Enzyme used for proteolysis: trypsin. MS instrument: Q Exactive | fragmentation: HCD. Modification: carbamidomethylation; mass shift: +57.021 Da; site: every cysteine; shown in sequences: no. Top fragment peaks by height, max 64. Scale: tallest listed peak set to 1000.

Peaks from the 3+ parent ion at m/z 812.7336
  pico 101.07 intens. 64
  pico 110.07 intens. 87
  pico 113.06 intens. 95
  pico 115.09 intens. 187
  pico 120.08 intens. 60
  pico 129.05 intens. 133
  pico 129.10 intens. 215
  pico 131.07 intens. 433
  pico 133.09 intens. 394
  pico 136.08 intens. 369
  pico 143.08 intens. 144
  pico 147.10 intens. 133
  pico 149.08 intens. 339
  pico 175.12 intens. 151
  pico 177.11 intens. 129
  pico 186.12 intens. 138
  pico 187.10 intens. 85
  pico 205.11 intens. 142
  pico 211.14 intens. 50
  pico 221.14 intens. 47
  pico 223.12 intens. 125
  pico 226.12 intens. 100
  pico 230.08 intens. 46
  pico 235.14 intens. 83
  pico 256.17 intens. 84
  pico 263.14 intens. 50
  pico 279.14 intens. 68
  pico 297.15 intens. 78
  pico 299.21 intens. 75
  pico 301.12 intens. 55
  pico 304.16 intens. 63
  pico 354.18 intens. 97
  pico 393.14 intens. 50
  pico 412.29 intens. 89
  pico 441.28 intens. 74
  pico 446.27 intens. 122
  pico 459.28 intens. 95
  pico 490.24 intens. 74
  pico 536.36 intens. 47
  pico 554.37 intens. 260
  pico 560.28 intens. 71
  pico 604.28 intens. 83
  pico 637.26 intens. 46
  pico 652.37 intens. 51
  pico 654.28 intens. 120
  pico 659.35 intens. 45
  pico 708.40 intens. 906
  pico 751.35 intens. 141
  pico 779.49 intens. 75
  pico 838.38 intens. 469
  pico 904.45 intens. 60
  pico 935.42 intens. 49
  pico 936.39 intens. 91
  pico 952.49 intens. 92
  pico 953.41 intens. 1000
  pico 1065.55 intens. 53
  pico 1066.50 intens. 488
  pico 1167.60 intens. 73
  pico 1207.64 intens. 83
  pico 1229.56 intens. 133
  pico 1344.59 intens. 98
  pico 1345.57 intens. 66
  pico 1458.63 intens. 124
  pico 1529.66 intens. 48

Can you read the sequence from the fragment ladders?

Neutral mass 2435.179 Da (precursor m/z 812.7336, 3+).

Beginning at water plus a proton (19.018), read the y ions from the C-terminus:
y1 175.12: +156.10 = R
y2 304.16: +129.04 = E
y3 490.24: +186.08 = W
y4 604.28: +114.04 = N
y5 751.35: +147.07 = F
y6 838.38: +87.03 = S
y7 953.41: +115.03 = maybe D
y8 1066.50: +113.09 = L/I
y9 1229.56: +163.06 = Y
y10 1344.59: +115.03 = D
y11 1458.63: +114.04 = N
y12 1529.66: +71.03 = A
Delta mass, final y ion to intact peptide (MH+): 906.53 = an open gap

In the b series, reading runs from the N-terminus and begins at a proton (1.007):
b2 143.08: +142.07 = maybe A + A
b3 256.17: +113.09 = L/I
b5 441.28: +185.11 = possibly G + K
b6 554.37: +113.09 = L/I
b 1207.64: +653.27 = an open gap

The complement of y 1529.66 lies 353.16 from b 554.37: an open gap

The steps fix (142.07 Da)L(185.11 Da)L(353.16 Da)ANDYL(115.03 Da)SFNWER, where a mass stands for residues that they leave open. L is written for L/I.

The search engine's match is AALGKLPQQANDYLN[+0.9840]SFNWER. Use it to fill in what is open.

The gap of 142.07 is AA, calculated 142.074.
The gap of 185.11 is GK, calculated 185.116.
The gap of 353.16 is PQQ, calculated 353.170.
The gap of 115.03 is N[+0.9840], calculated 115.027.
Calculated mass 2435.187 Da; observed 2435.179 Da.

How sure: 0.99
Peaks accounted for: 101.07 [immonium Q] | 115.09 [a2] | 120.08 [immonium F] | 136.08 [immonium Y] | 143.08 [b2] | 175.12 [y1] | 186.12 [int(GK)] | 211.14 [int(LP)] | 226.12 [int(PQ)] | 230.08 [int(ND)] | 256.17 [b3] | 299.21 [int(LGK)] | 301.12 [int(AND)] | 304.16 [y2] | 354.18 [int(PQQ)] | 393.14 [int(NDY)] | 412.29 [int(LGKL)] | 441.28 [b5] | 490.24 [y3] | 536.36 [b6-H2O] | 554.37 [b6] | 604.28 [y4] | 654.28 [int(PQQAND)] | 751.35 [y5] | 838.38 [y6] | 936.39 [y7-NH3] | 953.41 [y7] | 1066.50 [y8] | 1207.64 [b12] | 1229.56 [y9] | 1344.59 [y10] | 1458.63 [y11] | 1529.66 [y12]